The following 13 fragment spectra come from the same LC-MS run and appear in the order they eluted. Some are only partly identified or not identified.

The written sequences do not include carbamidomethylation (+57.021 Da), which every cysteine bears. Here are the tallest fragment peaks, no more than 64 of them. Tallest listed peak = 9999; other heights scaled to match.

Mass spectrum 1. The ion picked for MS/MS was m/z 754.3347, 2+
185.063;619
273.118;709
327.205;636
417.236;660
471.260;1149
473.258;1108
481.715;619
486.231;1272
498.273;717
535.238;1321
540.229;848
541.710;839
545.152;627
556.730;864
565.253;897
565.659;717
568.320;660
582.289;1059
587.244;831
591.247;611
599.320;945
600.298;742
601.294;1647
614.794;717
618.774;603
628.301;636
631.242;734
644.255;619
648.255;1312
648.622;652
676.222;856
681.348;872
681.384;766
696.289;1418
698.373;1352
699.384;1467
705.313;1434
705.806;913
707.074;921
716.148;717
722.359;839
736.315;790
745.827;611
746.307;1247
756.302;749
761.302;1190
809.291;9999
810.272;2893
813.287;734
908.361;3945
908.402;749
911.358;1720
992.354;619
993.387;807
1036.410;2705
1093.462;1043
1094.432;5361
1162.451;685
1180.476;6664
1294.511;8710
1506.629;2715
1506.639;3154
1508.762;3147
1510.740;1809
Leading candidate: VINSGQVCN(deam)CAER
Match confidence: 0.75
Not ruled out: VINSGQVCNCAER selected as M+1 0.10; VINSGQ(deam)VCNCAER 0.05
Peaks accounted for under the best match: y4 (535.238) | y6 (810.272) | y9 (1094.432) | y10 2+ (591.247) | y11 2+ (648.255) | b3 (327.205) | b5 (471.260) | b6 (599.320) | b7 (698.373) | y12-NH3 2+ (696.289) | b6-NH3 (582.289) | b7-NH3 (681.348) | p-NH3 2+ (745.827)

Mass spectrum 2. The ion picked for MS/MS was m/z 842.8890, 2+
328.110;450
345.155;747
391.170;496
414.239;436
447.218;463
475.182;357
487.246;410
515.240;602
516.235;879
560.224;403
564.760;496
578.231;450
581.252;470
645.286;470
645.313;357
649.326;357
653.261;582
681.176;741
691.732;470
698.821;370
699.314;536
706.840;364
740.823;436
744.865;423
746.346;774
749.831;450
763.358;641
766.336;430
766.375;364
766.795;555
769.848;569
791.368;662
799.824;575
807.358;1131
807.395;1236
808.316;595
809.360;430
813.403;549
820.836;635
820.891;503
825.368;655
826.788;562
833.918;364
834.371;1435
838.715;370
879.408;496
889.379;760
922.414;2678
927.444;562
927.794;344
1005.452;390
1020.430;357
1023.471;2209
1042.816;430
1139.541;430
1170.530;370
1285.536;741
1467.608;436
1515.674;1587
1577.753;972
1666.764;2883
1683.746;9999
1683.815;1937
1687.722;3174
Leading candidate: GITQDFTDGTTTNTGR
Match confidence: 0.90
Not ruled out: nothing close
PTMs: none
Mass error: -3.9 ppm
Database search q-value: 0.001
Termini: one end was not made by the enzyme
Residues whose order the peaks leave open: G1-Q4, G9-T10, T11-R16
Peaks accounted for: y6 (649.326) | y8 (807.395) | y9 (922.414) | y10 (1023.471) | y11 (1170.530) | y12 (1285.536) | b5 (515.240) | b7 (763.358) | y10-H2O (1005.452) | b6-NH3 (645.286) | b7-NH3 (746.346) | a5 (487.246) | p-NH3 2+ (834.371)

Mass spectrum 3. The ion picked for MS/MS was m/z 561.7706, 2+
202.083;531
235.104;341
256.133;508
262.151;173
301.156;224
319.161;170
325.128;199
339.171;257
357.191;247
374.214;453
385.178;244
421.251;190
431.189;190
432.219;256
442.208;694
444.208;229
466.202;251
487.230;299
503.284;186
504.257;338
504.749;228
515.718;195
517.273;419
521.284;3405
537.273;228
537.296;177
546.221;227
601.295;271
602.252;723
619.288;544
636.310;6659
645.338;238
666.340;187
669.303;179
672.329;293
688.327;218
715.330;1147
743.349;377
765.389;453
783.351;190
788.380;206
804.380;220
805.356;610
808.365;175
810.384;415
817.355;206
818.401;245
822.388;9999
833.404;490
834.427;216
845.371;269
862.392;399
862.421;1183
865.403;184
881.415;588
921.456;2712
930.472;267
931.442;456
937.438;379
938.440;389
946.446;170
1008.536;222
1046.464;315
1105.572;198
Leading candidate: SNVWDFQAR
Match confidence: 0.99
Not ruled out: nothing close
PTMs: none
Mass error: +1.1 ppm
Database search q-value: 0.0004
Termini: one end was not made by the enzyme
Residues whose order the peaks leave open: S1-N2, Q7-R9
Peaks accounted for: y3 (374.214) | y4 (521.284) | y5 (636.310) | y6 (822.388) | y7 (921.456) | b2 (202.083) | b4 (487.230) | b5 (602.252) | y3-NH3 (357.191) | y4-NH3 (504.257) | y5-NH3 (619.288) | y6-H2O (804.380) | y6-NH3 (805.356)

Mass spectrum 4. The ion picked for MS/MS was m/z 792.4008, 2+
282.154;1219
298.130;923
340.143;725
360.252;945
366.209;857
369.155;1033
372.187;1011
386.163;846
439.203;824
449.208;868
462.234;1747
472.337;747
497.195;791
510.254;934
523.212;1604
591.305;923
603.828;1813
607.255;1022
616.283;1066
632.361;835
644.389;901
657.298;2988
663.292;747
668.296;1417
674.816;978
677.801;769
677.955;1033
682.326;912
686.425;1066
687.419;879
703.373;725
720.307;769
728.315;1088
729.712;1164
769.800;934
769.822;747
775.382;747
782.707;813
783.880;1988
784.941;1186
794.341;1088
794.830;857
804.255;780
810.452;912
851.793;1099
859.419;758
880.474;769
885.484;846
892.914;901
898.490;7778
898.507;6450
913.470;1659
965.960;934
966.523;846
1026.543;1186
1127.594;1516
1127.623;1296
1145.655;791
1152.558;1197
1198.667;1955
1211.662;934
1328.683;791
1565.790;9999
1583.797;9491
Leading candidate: QQEATQPDDVIRIA
Match confidence: 0.85
Not ruled out: nothing close
PTMs: none
Mass error: -5.1 ppm
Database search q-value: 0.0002
Termini: one end was not made by the enzyme
Residues whose order the peaks leave open: Q1-E3, P7-D8, D9-A14
Peaks accounted for: y6 (686.425) | y8 (898.507) | y9 (1026.543) | y10 (1127.594) | b3 (386.163) | y8-H2O (880.474) | y11-NH3 2+ (591.305) | b6-H2O (668.296) | b12-H2O 2+ (682.326) | p-NH3 2+ (783.880)

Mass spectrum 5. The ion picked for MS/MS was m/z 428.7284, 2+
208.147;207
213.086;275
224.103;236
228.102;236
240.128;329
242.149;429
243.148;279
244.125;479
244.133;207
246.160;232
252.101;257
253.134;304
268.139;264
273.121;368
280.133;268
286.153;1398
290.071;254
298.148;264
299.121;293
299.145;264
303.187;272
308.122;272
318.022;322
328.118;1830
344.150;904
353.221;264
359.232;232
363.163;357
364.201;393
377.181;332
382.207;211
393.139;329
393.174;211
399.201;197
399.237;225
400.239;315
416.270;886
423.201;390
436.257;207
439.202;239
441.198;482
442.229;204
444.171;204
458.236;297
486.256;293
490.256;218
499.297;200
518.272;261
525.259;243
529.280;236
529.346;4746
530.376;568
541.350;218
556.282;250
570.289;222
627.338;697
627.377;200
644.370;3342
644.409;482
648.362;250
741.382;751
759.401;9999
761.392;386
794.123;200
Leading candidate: PDDLLQR
Match confidence: 0.95
Not ruled out: nothing close
PTMs: none
Mass error: -3.2 ppm
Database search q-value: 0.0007
Termini: one end was not made by the enzyme
Residues whose order the peaks leave open: L5-R7
Peaks accounted for: y4 (529.346) | y5 (644.370) | y6 (759.401) | b2 (213.086) | b3 (328.118) | b4 (441.198) | y2-NH3 (286.153) | y3-NH3 (399.237) | y5-NH3 (627.338) | y6-H2O (741.382) | int(LQ) (242.149)

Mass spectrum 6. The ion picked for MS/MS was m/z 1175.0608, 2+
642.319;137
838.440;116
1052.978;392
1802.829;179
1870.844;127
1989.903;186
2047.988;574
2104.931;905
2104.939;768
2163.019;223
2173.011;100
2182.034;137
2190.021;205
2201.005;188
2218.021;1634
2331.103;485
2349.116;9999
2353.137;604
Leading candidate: SVDPSRPVQYEGGGADTTATDII
Match confidence: 0.90
Not ruled out: nothing close
PTMs: none
Mass error: -2.6 ppm
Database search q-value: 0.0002
Termini: one end was not made by the enzyme
Residues whose order the peaks leave open: S1-V2, P4-R6, P7-V8, Q9-T20
Peaks accounted for: y20 (2047.988) | y21 (2163.019) | b6 (642.319) | b8 (838.440) | b20 (1989.903) | b21 (2104.939) | b21 2+ (1052.978) | b22 (2218.021) | b19-H2O (1870.844) | b22-NH3 (2201.005) | a22 (2190.021) | p (2349.116)

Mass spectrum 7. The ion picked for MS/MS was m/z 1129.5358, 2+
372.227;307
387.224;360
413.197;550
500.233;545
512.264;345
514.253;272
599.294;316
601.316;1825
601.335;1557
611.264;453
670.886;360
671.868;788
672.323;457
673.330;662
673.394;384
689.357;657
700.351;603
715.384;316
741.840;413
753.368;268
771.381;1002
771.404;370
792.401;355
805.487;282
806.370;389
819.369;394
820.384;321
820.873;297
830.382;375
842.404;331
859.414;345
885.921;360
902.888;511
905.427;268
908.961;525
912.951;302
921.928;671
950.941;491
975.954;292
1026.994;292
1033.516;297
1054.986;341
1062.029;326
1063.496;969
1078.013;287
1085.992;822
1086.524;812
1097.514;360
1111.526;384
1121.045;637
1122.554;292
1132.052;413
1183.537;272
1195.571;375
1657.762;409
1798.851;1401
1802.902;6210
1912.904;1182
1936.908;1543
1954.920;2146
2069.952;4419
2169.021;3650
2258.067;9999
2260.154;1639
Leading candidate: SALAEAEVEYYDKTSPSIDVA
Match confidence: 0.65
Not ruled out: nothing close
Peaks accounted for: y6 (601.316) | y11 (1195.571) | b7 (672.323) | b8 (771.381) | b10 (1063.496) | b15 (1657.762) | b18 (1954.920) | b19 (2069.952) | b20 (2169.021) | b8-H2O (753.368) | b15-H2O 2+ (820.384) | b15-NH3 2+ (820.873) | b18-H2O (1936.908) | p-NH3 2+ (1121.045) | p (2258.067)

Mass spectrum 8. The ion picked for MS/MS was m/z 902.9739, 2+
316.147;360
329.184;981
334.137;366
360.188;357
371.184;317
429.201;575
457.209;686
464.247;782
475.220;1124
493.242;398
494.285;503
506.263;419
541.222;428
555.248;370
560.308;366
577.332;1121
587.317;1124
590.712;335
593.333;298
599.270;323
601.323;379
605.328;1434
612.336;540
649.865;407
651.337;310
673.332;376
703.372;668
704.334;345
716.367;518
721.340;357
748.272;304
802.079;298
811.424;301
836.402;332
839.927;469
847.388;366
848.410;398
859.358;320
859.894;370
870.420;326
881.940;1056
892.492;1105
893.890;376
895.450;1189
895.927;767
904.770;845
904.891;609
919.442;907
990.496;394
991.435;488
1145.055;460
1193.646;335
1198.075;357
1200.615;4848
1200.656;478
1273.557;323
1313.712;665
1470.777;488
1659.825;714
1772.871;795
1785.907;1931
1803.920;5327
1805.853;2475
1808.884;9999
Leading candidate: QVTYLPIASEVTDVNR
Match confidence: 0.85
Not ruled out: nothing close
PTMs: none
Mass error: -1.9 ppm
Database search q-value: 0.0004
Termini: one end was not made by the enzyme
Residues whose order the peaks leave open: Q1-T3, P6-I7, S9-E10, V11-R16
Peaks accounted for: y6 (703.372) | y8 (919.442) | y9 (990.496) | y11 (1200.615) | y12 (1313.712) | b3 (329.184) | b5 (605.328) | b4-NH3 (475.220) | b5-H2O (587.317) | a5 (577.332)

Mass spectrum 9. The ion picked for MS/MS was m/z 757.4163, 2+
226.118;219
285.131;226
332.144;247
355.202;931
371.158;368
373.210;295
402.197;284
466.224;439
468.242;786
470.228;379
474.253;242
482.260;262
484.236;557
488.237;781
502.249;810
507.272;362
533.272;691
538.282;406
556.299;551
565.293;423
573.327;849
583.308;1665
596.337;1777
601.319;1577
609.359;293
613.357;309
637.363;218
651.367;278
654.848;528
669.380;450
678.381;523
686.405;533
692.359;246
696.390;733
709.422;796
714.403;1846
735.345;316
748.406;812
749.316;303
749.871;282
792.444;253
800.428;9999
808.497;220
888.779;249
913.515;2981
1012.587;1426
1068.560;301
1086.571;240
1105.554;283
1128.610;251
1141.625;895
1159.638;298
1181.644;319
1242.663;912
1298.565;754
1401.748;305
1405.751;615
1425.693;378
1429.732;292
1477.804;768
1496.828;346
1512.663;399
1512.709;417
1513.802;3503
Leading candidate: IGTTEVIPGLAEKW
Match confidence: 0.99
Not ruled out: nothing close
PTMs: none
Mass error: -0.5 ppm
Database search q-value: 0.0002
Termini: one end was not made by the enzyme
Residues whose order the peaks leave open: I1-T3, P8-L10, A11-E12, K13-W14
Peaks accounted for: y4 (533.272) | y7 (800.428) | y8 (913.515) | y9 (1012.587) | y10 (1141.625) | y11 (1242.663) | b4 (373.210) | b5 (502.249) | b6 (601.319) | b7 (714.403) | b12 (1181.644) | y13-NH3 2+ (692.359) | b4-H2O (355.202) | b5-H2O (484.236) | b6-H2O (583.308) | b7-H2O (696.390) | a5 (474.253) | a6 (573.327) | a7 (686.405) | p-H2O 2+ (748.406) | int(TTE) (332.144) | int(PGLAE) (468.242) | int(PGLAEK) (596.337)

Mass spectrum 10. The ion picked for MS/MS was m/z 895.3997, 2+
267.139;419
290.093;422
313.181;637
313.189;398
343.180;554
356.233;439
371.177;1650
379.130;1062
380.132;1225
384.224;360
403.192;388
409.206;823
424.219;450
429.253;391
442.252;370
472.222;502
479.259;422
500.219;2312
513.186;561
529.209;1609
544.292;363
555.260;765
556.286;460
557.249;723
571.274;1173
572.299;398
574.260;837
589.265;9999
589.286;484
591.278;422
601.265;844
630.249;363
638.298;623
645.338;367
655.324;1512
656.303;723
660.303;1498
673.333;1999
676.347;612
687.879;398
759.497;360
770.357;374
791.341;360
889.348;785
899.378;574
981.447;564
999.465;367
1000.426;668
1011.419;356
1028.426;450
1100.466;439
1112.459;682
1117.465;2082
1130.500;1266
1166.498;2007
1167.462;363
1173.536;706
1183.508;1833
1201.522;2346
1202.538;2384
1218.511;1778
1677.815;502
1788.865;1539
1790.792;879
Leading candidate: VNVAGMTPDNMAPLCEA
Match confidence: 0.99
Not ruled out: nothing close
PTMs: only the fixed ones
Mass error: +0.2 ppm
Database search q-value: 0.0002
Termini: one end was not made by the enzyme
Residues whose order the peaks leave open: V1-V3, G5-M6, P8-N10, P13-L14, C15-A17
Peaks accounted for: y3 (379.130) | y5 (589.265) | y6 (660.303) | y7 (791.341) | y10 (1117.465) | y11 (1218.511) | b3 (313.189) | b4 (384.224) | b7 (673.333) | b10 (999.465) | b11 (1130.500) | b12 (1201.522) | b5-NH3 (424.219) | b6-NH3 (555.260) | b7-H2O (655.324) | b7-NH3 (656.303) | b10-H2O (981.447) | a7 (645.338) | a12 (1173.536) | int(PLC) (371.177) | int(PLCE) (500.219) | int(PDNMA) (529.209)

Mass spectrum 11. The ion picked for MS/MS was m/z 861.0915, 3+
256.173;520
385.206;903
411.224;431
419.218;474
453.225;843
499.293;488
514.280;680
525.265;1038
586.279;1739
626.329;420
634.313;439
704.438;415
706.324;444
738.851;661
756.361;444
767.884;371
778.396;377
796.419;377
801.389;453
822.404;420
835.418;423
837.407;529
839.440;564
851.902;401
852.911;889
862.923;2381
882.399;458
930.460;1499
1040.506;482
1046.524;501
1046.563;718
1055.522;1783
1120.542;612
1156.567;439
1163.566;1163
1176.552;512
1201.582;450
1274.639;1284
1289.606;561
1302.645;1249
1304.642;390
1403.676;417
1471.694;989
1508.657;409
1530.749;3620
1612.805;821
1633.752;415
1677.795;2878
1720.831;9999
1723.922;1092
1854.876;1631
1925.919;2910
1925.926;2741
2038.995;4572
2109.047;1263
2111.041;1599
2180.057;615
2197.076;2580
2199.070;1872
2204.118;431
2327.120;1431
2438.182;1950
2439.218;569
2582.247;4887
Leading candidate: (carb)-VLESAIANAEHNDGADIDDLKVTK
Match confidence: 0.30
Not ruled out: nothing close
Peaks accounted for: y9 (1046.563) | y13 (1403.676) | y15 2+ (835.418) | y17 (1854.876) | y18 (1925.919) | y19 (2038.995) | y20 2+ (1055.522) | y21 (2197.076) | y22 2+ (1163.566) | y23 (2439.218) | b3 (385.206) | b17 2+ (882.399) | y20-H2O 2+ (1046.524) | y21-NH3 (2180.057) | b5-H2O (525.265)

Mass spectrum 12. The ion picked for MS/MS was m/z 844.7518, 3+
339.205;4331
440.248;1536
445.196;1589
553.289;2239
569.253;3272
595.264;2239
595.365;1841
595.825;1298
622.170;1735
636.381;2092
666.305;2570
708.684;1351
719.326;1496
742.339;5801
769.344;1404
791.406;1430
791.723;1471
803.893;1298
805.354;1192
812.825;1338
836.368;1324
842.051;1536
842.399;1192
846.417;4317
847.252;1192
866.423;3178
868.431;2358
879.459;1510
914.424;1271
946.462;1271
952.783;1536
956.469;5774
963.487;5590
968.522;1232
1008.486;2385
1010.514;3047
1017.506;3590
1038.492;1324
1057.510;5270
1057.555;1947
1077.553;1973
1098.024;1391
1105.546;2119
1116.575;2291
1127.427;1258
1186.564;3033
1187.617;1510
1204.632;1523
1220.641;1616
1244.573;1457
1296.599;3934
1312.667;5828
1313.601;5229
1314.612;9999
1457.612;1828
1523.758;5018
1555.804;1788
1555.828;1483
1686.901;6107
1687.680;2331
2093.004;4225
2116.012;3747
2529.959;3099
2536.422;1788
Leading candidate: AAPVTGPLADDPIQETITFDDFAK
Match confidence: 0.90
Not ruled out: nothing close
PTMs: none
Mass error: -3.8 ppm
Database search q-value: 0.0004
Termini: one end was not made by the enzyme
Residues whose order the peaks leave open: A1-V4, G6-D11, I17-T18, D20-K24
Peaks accounted for: y5 (595.264) | y6 (742.339) | y8 (956.469) | y9 (1057.510) | y10 (1186.564) | y11 (1314.612) | y19 (2093.004) | b4 (339.205) | b5 (440.248) | b11 (1008.486) | b12 (1105.546) | y11-H2O (1296.599) | y19-NH3 2+ (1038.492) | a12 (1077.553)

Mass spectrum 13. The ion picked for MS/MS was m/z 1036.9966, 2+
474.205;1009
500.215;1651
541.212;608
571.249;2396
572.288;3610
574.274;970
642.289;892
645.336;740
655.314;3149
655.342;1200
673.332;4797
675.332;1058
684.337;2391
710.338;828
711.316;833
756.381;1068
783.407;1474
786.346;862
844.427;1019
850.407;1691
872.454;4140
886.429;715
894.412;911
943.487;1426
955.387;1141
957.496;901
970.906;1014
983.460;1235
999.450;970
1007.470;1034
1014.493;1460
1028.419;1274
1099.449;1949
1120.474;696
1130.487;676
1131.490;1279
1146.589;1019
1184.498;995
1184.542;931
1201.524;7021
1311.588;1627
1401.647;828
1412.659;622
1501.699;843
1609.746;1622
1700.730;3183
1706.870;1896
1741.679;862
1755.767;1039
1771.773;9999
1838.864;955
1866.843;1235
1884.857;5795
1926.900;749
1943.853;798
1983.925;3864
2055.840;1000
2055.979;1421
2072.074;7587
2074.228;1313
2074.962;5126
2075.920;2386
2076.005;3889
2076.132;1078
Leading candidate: VNVAGMTPDNMAPLCEAIVA
Match confidence: 0.90
Not ruled out: nothing close
PTMs: only the fixed ones
Mass error: +2.2 ppm
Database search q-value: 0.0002
Termini: one end was not made by the enzyme
Residues whose order the peaks leave open: V1-M6, P8-N10, P13-E16
Peaks accounted for: y8 (872.454) | y9 (943.487) | y14 (1501.699) | b6 (572.288) | b7 (673.332) | b10 (999.450) | b11 (1130.487) | b12 (1201.524) | b16 (1700.730) | b17 (1771.773) | b18 (1884.857) | b19 (1983.925) | b7-H2O (655.314) | b12-NH3 (1184.498) | b18-H2O (1866.843) | a7 (645.336) | int(PLCE) (500.215) | int(PLCEA) (571.249) | int(PLCEAI) (684.337)

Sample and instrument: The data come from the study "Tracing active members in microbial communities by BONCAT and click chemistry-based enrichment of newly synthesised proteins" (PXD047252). The study covers Saccharomyces cerevisiae and Escherichia coli str. K-12 substr. W3110. The study develops a workflow to enrich newly synthesised proteins labelled by BONCAT (azidohomoalanine) using click chemistry and streptavidin affinity capture for metaproteomics. It was tested on a mixture of AHA-labelled E. coli shifted from glucose to lactose and unlabelled yeast. It was then applied to a laboratory biogas reactor community shifted from glucose to ethanol. Sample conditions: extract: newly synthesised protein eluate (amino acid-blocked streptavidin beads). Enzyme: trypsin. MS used: Bruker Daltonics timsTOF series.